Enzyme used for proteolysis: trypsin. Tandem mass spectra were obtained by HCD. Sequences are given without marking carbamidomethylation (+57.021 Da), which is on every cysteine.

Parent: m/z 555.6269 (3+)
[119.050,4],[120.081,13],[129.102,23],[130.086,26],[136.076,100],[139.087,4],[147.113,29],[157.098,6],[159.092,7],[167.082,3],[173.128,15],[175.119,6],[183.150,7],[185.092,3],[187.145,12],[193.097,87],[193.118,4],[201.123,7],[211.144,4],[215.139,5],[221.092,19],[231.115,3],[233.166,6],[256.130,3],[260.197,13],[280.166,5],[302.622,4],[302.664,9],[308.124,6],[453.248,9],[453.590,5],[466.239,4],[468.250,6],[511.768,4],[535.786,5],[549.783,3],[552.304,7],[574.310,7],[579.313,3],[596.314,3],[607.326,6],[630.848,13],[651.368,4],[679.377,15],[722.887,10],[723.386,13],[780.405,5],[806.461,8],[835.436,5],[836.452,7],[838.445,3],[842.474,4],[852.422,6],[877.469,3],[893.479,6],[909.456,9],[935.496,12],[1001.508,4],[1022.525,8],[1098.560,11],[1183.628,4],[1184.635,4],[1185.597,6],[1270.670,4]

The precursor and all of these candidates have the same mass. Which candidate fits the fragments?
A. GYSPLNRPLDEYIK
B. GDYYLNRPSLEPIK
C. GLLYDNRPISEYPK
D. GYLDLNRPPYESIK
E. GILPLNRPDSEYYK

It's A: GYSPLNRPLDEYIK.

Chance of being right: 0.99
Fragment annotation: 136.076 Imm-Y | 193.097 a2 | 147.113 y1 | 130.086 y1-NH3 | 129.102 y1-H2O | 221.092 b2 | 679.377 y11^2 | 723.386 y12^2 13C | 630.848 y10^2 | 260.197 y2 | 722.887 y12^2 | 574.310 y9^2 | 552.304 y4 | 183.150 PL-CO internal | 157.098 SP-CO internal | 308.124 b3 | 780.405 y6 | 211.144 PL internal | 877.469 y7 | 167.082 SP-H2O internal | 185.092 SP internal